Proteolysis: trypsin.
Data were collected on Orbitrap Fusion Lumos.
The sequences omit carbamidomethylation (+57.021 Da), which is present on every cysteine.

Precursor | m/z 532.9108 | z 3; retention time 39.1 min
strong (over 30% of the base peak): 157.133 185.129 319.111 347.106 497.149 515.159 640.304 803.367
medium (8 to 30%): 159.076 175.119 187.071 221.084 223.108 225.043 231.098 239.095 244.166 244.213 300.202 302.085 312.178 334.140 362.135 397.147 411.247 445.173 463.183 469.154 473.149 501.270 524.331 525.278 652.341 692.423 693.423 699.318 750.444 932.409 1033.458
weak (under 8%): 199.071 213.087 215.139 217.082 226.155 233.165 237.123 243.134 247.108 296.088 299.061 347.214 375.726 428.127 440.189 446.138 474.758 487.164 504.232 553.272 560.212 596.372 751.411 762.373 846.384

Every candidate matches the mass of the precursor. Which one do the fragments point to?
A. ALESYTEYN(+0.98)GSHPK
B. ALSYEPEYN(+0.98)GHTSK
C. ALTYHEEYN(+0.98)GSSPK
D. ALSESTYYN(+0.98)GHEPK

A
A count of matched b and y ions gives 7 for A, 2 for B, 3 for C and 2 for D.

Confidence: 0.99
Fragment assignments:
mz,ion
157.133,a2
185.129,b2
226.155,y2-H2O
244.166,y2
397.147,N(+0.98)GSH internal
525.278,y5
640.304,y6
803.367,y7
932.409,y8
1033.458,y9